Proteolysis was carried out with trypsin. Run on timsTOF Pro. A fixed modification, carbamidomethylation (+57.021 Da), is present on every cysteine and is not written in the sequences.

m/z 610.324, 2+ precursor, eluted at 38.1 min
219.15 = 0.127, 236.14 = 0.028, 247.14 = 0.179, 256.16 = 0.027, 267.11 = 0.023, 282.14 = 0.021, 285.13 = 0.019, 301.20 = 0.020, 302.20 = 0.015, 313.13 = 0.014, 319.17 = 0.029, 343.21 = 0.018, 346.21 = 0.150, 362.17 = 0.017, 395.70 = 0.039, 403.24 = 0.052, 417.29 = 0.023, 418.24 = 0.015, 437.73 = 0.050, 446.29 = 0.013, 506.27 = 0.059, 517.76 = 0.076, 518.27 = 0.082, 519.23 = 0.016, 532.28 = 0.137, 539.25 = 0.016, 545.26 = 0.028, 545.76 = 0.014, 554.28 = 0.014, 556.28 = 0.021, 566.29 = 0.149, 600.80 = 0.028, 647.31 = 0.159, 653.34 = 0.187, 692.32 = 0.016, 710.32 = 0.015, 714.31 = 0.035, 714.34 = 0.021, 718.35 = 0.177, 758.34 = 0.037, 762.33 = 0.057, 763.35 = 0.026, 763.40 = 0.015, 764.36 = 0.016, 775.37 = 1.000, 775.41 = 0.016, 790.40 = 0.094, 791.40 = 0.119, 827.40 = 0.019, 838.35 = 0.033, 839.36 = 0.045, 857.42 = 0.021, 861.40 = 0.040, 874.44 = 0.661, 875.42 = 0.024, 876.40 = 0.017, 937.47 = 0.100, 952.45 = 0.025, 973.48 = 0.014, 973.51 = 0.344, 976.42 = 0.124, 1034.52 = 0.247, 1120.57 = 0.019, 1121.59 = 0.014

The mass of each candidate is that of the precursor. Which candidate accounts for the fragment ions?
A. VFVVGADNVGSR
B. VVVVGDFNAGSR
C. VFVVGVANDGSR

It's A: VFVVGADNVGSR. Count the b and y ions that match: 12 for A, 2 for B and 9 for C.

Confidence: 0.99
Labelled peaks:
- a2, 219.15
- b2, 247.14
- int VVG, 256.16
- y3, 319.17
- b3, 346.21
- int FVVG, 403.24
- y4, 418.24
- y9++, 437.73
- y5, 532.28
- y6, 647.31
- y7, 718.35
- y8-NH3, 758.34
- y8, 775.37
- y9-NH3, 857.42
- y9, 874.44
- y10, 973.51
- y11, 1120.57